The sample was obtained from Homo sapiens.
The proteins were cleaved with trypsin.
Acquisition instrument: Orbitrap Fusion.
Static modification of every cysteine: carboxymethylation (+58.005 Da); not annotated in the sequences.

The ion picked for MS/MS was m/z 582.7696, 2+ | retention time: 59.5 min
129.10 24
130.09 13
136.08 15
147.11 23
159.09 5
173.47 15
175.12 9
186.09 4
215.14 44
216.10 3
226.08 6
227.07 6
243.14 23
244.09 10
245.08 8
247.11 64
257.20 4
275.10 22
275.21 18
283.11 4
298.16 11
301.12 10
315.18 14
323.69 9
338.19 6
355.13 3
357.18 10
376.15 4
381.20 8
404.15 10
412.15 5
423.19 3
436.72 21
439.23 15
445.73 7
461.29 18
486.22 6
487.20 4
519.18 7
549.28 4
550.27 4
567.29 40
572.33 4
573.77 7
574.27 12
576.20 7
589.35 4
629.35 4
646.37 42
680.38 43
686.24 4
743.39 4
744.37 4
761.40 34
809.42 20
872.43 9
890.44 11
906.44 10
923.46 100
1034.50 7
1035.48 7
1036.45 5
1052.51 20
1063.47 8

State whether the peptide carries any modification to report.
Reportable modification: yes; cyclisation to pyroglutamate on the N-terminus.

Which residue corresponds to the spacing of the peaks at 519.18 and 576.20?
Observed difference: 57.02. Matching residue: glycine (G). Residue mass: 57.02.

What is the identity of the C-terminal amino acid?
Lysine, i.e. K.

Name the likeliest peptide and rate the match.
(pyro)-QYEDGQWKK
How sure: 99%

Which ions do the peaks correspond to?
y1 at 147.11; y2 at 275.21; y3 at 461.29; y4 at 589.35; y5 at 646.37; y5(2+) at 323.69; y6 at 761.40; y6(2+) at 381.20; y7 at 890.44; y7(2+) at 445.73; b2 at 275.10; b3 at 404.15; b4 at 519.18; b5 at 576.20; y1-H2O at 129.10; y1-NH3 at 130.09; y2-H2O at 257.20; y4-NH3 at 572.33; y5-NH3 at 629.35; y6-H2O at 743.39; y6-NH3 at 744.37; y7-H2O at 872.43; y7-H2O(2+) at 436.72; b6-H2O at 686.24; a2 at 247.11; a3 at 376.15; parent-H2O(2+) at 573.77; int GQ at 186.09; int ED-H2O at 227.07; int ED at 245.08; int DGQ at 301.12; int WK at 315.18; int DGQW at 487.20; immonium Y at 136.08; immonium W at 159.09

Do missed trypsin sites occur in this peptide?
Yes: after K8 (1 in all).

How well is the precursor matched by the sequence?
The theoretical value, m/z 582.7696, yields a relative error of -0.1 ppm.

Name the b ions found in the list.
b2, b3, b4 and b5.

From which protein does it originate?
Myosin phosphatase Rho-interacting protein (MPRIP, Q6WCQ1), residues 397 to 405.